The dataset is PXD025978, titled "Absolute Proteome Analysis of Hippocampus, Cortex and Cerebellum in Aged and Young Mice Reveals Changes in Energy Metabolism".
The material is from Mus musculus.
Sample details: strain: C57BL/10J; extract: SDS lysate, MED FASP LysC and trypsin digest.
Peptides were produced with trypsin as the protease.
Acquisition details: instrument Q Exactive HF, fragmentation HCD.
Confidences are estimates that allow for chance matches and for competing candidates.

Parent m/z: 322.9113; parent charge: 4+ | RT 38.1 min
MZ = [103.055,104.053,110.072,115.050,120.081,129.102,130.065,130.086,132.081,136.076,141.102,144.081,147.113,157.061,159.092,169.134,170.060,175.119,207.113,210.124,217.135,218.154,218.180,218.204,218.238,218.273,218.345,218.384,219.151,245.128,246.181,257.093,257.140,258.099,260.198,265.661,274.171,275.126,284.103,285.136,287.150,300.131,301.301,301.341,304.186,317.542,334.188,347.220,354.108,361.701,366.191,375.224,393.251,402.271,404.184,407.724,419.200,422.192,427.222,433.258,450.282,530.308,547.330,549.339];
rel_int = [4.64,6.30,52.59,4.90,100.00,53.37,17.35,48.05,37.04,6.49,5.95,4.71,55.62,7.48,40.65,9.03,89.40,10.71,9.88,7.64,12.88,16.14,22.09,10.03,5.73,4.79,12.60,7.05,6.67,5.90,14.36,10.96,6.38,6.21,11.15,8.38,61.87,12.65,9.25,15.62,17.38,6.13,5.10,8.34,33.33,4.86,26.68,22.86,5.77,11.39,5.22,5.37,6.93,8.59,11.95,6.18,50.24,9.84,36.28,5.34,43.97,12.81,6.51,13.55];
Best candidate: WSNSFHHFVK, probability 99%
Modifications: none
Elemental formula: C62H81N17O14
Calculated monoisotopic mass: 1287.6149 Da
Precursor error: +0.9 ppm
Matched intensity: 36%
Backbone bonds with an ion: 6 of 9
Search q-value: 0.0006
Explained peaks: 147.11 = y1; 246.18 = y2; 393.25 = y3; 530.31 = y4; 265.66 = y4(2+); 334.19 = y5(2+); 407.72 = y6(2+); 129.10 = y1-18; 130.09 = y1-17; 422.19 = internal-FHH; 110.07 = imm(H); 120.08 = imm(F); 159.09 = imm(W)